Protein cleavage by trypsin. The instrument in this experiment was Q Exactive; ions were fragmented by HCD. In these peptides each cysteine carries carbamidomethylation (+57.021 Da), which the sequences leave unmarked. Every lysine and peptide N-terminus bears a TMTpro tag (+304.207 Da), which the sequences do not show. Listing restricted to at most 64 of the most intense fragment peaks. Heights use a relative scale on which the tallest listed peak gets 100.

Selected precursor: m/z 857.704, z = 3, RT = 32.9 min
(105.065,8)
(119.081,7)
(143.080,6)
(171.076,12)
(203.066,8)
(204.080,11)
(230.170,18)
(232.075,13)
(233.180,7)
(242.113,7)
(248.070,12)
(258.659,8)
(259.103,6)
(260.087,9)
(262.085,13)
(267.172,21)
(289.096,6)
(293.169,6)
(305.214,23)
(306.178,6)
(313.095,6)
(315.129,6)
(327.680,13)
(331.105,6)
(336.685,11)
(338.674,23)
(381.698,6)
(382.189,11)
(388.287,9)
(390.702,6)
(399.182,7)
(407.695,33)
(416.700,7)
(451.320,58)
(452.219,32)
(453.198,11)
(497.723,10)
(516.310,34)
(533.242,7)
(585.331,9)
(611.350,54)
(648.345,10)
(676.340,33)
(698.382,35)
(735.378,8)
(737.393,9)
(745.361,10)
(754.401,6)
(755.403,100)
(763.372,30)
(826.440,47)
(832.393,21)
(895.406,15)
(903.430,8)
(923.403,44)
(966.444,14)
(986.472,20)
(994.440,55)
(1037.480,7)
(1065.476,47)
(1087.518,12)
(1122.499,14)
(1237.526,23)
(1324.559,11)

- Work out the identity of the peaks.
  y1 +K (451.320), y2 +C (611.350), y2++ (306.178), y3 +S (698.382), y4 +G (755.403), y5 +A (826.440), y6 +C (986.472), y7 +T (1087.518), b2 +PN (516.310), b3 +C (676.340), b4 +S (763.372), b5 +C (923.403), b6 +A (994.440), b7 +A (1065.476), b8 +G (1122.499), b9 +D (1237.526), b10 +S (1324.559), y4-H2O (737.393), b4-H2O (745.361), a3 (648.345), a4 (735.378), a5 (895.406), a6 (966.444), a7 (1037.480), internal-AA (143.080), internal-DS (203.066), internal-CA-CO (204.080), internal-CA (232.075), internal-CS (248.070), internal-GDS (260.087), internal-CT (262.085), internal-CAG (289.096), internal-AAGD (315.129), tag ion (305.214)

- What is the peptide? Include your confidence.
  PNCSCAAGDSCTCAGSCK [very strong, 99%]

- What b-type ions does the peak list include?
  b2, b3, b4, b5, b6, b7, b8, b9 and b10.